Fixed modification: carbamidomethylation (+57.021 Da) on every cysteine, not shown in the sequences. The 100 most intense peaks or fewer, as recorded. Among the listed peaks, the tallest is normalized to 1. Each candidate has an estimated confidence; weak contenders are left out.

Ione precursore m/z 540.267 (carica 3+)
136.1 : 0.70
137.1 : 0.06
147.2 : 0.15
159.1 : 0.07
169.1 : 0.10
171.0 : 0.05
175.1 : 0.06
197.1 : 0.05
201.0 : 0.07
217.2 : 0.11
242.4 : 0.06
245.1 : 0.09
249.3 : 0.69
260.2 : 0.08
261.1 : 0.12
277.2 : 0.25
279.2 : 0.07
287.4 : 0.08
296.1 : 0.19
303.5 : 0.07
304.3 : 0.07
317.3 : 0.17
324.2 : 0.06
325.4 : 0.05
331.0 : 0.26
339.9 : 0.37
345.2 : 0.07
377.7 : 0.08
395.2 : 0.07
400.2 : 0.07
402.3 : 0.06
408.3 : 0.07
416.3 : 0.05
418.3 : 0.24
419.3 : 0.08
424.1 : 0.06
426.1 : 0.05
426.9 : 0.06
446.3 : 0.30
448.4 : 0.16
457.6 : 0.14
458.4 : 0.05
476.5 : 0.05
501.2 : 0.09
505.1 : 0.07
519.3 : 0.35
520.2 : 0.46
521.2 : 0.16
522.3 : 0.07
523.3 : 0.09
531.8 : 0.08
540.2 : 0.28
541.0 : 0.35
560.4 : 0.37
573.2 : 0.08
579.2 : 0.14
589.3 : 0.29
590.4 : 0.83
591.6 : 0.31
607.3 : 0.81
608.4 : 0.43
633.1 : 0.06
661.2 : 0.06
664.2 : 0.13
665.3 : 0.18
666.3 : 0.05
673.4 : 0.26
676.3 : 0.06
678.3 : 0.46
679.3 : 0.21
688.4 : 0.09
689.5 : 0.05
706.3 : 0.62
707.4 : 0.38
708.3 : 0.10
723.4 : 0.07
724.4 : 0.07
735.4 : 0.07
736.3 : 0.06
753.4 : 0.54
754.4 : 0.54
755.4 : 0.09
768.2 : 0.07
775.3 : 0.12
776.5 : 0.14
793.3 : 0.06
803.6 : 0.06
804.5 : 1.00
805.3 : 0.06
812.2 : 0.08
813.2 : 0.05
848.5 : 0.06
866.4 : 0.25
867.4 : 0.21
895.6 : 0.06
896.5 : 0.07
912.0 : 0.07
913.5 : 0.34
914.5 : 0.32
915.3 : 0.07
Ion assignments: {"147.2": "y1", "260.2": "y2", "317.3": "y3", "418.3": "y4", "519.3": "y5", "590.4": "y6", "753.4": "y7", "913.5": "y8", "457.6": "y8 2+", "520.2": "b4", "261.1": "b4 2+", "607.3": "b5", "706.3": "b6", "866.4": "b7", "400.2": "y4-H2O", "589.3": "b5-H2O", "136.1": "immonium Y", "419.3": "y4 13C", "521.2": "b4 13C", "591.6": "y6 13C", "608.4": "b5 13C"}
Sequence: FRTDSVCYATTGLK, confident, 99%
Chemical formula: C70H111N19O23S | Share of listed intensity explained: 39% | Bond coverage: 10 of 13 | From protein: Tyrosine-protein phosphatase non-receptor type 14 (PTPN14, Q15678) | Protein positions: 1044-1057 | Measured neutral mass: 1617.779 Da | Residues the ladder does not order: F1-D4

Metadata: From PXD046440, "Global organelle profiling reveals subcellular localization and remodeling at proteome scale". The study covers Homo sapiens and Human coronavirus OC43. Recorded for this sample: strain: HEK293; material: cells. Peptides were produced with trypsin as the protease. Instrument: Orbitrap Fusion Lumos (fragmentation by HCD). Low-resolution MS/MS; allow 0.5 m/z on fragment masses.